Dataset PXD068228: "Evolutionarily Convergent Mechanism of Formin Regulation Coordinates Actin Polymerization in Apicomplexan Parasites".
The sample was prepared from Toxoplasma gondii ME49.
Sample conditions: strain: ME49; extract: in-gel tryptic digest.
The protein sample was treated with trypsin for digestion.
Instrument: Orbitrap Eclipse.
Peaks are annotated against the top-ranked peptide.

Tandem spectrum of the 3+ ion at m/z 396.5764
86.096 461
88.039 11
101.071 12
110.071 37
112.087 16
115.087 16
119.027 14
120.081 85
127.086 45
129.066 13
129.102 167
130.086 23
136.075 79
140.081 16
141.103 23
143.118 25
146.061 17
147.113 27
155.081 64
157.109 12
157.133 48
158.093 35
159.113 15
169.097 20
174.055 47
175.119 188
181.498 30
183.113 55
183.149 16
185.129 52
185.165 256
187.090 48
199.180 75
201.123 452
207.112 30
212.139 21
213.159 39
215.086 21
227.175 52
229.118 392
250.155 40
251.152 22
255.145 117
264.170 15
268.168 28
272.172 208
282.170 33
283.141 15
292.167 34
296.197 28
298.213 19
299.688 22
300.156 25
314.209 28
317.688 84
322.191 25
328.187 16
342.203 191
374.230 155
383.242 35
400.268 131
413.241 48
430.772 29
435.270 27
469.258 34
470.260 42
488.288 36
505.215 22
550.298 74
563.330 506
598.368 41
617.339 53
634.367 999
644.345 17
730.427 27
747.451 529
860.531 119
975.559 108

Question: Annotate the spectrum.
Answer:
y1 +R	175.119
y2 +P	272.172
y3 +K	400.268
y4 +Y	563.330
y4 2+	282.170
y5 +A	634.367
y5 2+	317.688
y6 +L	747.451
y6 2+	374.230
y7 +L	860.531
y7 2+	430.772
y8 +D	975.559
y8 2+	488.288
b2 +VL	213.159
b3 +D	328.187
y1-H2O	157.109
y1-NH3	158.093
y2-NH3	255.145
y3-NH3	383.242
y5-NH3	617.339
y6-NH3	730.427
a2	185.165
int(LA-CO)	157.133
int(LA)	185.129
int(LL-CO)	199.180
int(LD-CO)	201.123
int(LL)	227.175
int(LD)	229.118
int(YK-CO)	264.170
int(YK)	292.167
int(LLA)	298.213
int(LDL)	342.203
int(DLLA)	413.241
imm. L/I	86.096
imm. D	88.039
imm. R-NH3	112.087
imm. Y	136.075

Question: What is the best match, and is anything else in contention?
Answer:
- VLDLLAYKPR (confidence 99%)

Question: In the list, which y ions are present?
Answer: y1, y2, y3, y4, y5, y6, y7 and y8.